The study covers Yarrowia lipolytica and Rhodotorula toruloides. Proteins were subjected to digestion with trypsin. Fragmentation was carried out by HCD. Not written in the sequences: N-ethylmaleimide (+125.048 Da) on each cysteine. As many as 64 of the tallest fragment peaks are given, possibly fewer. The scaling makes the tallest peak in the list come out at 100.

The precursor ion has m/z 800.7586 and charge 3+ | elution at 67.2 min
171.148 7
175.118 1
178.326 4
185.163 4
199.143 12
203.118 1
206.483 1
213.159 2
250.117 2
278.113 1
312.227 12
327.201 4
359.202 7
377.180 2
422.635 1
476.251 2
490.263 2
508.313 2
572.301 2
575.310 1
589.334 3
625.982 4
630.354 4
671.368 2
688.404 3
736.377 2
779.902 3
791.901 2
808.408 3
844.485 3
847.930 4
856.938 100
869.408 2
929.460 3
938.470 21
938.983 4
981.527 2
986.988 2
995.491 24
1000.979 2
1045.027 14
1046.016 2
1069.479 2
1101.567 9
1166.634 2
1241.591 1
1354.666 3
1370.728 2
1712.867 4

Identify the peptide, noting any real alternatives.
VVLVNYPGSTGFGQHTISALPSR (99%)

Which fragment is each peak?
171.148: a2, 175.118: y1, 185.163: int(VL-CO), 199.143: b2, 213.159: int(VL), 250.117: int(NY-CO), 278.113: int(NY), 312.227: b3, 327.201: int(LVN), 359.202: y3, 377.180: int(VNY), 490.263: int(LVNY), 508.313: b5-NH3, 575.310: y11-NH3^2, 630.354: y6, 671.368: b6-NH3, 688.404: b6, 736.377: y14^2, 779.902: y15^2, 808.408: y16^2, 844.485: y8, 847.930: y17-H2O^2, 856.938: y17^2, 938.470: y18^2, 986.988: y19-NH3^2, 995.491: y19^2, 1045.027: y20^2, 1101.567: y21^2, 1166.634: y11, 1370.728: y13, 1712.867: y17

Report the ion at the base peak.
mz=856.938; ion=y17^2; description=the last 17 residues (PGSTGFGQHTISALPSR), charge 2+

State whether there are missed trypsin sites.
No missed cleavages.